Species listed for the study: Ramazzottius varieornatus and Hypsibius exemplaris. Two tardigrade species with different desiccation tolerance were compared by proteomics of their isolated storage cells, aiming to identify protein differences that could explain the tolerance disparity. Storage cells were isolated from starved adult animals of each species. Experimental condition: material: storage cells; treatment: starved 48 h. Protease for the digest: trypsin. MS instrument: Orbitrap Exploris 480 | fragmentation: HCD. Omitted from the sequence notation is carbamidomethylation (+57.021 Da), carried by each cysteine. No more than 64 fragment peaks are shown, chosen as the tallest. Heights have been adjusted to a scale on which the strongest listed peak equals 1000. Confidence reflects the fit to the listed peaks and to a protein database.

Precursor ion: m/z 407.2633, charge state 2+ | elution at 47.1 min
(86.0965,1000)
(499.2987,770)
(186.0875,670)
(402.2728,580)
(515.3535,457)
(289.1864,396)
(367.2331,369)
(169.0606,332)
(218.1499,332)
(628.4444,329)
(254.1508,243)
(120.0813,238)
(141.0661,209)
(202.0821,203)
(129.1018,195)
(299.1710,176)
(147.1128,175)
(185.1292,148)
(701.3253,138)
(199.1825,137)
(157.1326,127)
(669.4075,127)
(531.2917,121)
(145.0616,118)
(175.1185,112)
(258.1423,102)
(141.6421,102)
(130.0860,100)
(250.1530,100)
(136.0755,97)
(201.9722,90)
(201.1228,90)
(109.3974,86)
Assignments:
ion	m/z
y1 +K	147.1128
y2 +A	218.1499
y3 +A	289.1864
y4 +I	402.2728
y5 +I	515.3535
y6 +L	628.4444
b2 +AN	186.0875
b3 +L	299.1710
y1-H2O	129.1018
y1-NH3	130.0860
y2-NH3	201.1228
b2-NH3	169.0606
int. IA-CO	157.1326
int. IA	185.1292
Imm-L/I	86.0965
Rank 1: ANLIIAAK (toss-up) or ANIIIAAK (toss-up)
Precursor neutral mass: 812.512 Da